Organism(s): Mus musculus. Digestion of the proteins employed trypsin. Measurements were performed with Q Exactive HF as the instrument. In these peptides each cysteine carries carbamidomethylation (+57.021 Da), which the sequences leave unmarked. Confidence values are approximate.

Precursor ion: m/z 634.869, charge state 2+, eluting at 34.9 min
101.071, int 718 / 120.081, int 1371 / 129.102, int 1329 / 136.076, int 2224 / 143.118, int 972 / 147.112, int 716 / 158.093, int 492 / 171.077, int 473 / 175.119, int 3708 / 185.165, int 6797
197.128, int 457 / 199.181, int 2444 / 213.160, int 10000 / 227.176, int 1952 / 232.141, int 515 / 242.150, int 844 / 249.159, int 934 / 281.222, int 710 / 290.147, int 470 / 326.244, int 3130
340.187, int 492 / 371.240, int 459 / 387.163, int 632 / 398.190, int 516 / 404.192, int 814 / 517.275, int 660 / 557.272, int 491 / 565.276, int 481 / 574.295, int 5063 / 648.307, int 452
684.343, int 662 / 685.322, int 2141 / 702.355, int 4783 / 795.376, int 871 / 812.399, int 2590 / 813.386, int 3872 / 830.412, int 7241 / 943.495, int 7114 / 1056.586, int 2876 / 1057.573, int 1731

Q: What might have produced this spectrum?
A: VLLLQQGLNDR 0.99

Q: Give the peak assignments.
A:
213.160 b2
830.412 y7
943.495 y8
185.165 a2
574.295 y5
702.355 y6
813.386 y7-NH3
175.119 y1
326.244 b3
1056.586 y9
812.399 y7-H2O
199.181 int(LL-CO)
685.322 y6-NH3
227.176 int(LL)
242.150 int(LQ)
404.192 y3
101.071 imm(Q)
684.343 y6-H2O
517.275 y4
387.163 y3-NH3
158.093 y1-NH3
557.272 y5-NH3
290.147 y2

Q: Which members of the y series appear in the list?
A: y1, y2, y3, y4, y5, y6, y7, y8 and y9.